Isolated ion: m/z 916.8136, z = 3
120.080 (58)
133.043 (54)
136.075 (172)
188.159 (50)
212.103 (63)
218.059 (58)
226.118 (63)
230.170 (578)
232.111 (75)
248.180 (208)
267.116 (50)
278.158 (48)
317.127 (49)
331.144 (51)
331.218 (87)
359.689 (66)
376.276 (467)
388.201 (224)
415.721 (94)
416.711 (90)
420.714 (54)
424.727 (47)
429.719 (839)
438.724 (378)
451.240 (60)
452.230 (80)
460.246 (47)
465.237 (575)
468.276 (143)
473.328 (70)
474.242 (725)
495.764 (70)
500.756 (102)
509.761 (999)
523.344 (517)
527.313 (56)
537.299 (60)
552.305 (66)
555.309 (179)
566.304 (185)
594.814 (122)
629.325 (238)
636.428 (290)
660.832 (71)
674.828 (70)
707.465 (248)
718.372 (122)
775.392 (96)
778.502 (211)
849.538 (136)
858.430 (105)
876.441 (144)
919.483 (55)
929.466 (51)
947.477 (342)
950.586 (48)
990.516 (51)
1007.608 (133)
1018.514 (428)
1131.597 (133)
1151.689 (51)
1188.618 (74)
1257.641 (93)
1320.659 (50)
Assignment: [+229.1629]-THSYGTAAIGC[+57.0215]VYMGTAAALFK[+229.1629]
Match confidence: 99%
PTMs: a TMT 6/10/11-plex tag on the N-terminus, carbamidomethylation on C11 and a TMT 6/10/11-plex tag on K22 | Chemical formula: C118[13C]8H196N28[15N]2O34S2 | Monoisotopic mass: 2747.4181 Da | Intensity explained: 85% | Cleavages seen: 19 of 21 | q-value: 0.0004 | Protein match: NADH dehydrogenase [ubiquinone] 1 alpha subcomplex subunit 11 (Ndufa11, Q80W89) | Residues: 105-126 | Protein's organism: Rattus norvegicus | Residues whose order the peaks leave open: V12-M14
Annotated peaks: imm. F at 120.080, imm. C(cam) at 133.043, imm. Y at 136.075, int GC[+57.0215] at 218.059, cleaved tag at 230.170, b3++ at 278.158, int GC[+57.0215]V at 317.127, int IGC[+57.0215] at 331.144, b1 at 331.218, b4++ at 359.689, y1 at 376.276, b5++ at 388.201, b6-H2O++ at 429.719, b6++ at 438.724, b7-H2O++ at 465.237, b2 at 468.276, b7++ at 474.242, b8-H2O++ at 500.756, b8++ at 509.761, y2 at 523.344, a3 at 527.313, b3-H2O at 537.299, b3 at 555.309, b9++ at 566.304, b10++ at 594.814, y3 at 636.428, b11++ at 674.828, y4 at 707.465, b4 at 718.372, b5 at 775.392, y5 at 778.502, y6 at 849.538, b6-H2O at 858.430, b6 at 876.441, a7 at 919.483, b7-H2O at 929.466, b7 at 947.477, y7 at 950.586, a8 at 990.516, y8 at 1007.608, b8 at 1018.514, b9 at 1131.597, b10 at 1188.618

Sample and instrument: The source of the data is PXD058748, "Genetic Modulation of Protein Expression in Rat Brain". The sample was sourced from Rattus norvegicus. Sample details: material: whole brain. The digesting enzyme was trypsin. MS instrument: Orbitrap Fusion | fragmentation: HCD.